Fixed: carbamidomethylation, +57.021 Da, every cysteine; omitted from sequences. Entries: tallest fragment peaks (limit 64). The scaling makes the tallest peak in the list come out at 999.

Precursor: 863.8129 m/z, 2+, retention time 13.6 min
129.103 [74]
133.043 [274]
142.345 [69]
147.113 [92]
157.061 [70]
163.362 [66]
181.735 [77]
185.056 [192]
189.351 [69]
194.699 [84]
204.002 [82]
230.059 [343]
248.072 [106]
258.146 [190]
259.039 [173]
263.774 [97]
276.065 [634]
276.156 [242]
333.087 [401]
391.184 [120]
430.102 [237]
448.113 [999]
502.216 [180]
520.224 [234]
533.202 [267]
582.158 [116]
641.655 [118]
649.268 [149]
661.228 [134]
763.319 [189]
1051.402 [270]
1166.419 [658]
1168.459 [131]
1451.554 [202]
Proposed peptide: CDGDIDCQNEEDEK, probability 0.99
Theoretical neutral mass: 1725.6094 Da
Order taken from the database: C1-D2, C7-Q8
Ion assignments: {"y1-H2O+": 129.103, "a1+": 133.043, "y1+": 147.113, "a2+": 248.072, "y2-H2O+": 258.146, "b2+": 276.065, "y2+": 276.156, "b3+": 333.087, "y3+": 391.184, "b4-H2O+": 430.102, "b4+": 448.113, "y4-H2O+": 502.216, "y4+": 520.224, "y5+": 649.268, "y6+": 763.319, "y8+": 1051.402, "y9+": 1166.419, "y12+": 1451.554}

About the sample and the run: Apparently 1 µg total protein injected on a Q Exactive with a 12 cm column at room temperature; acetic acid may have been used in extraction. The protease used was trypsin. How were the ions fragmented? By HCD.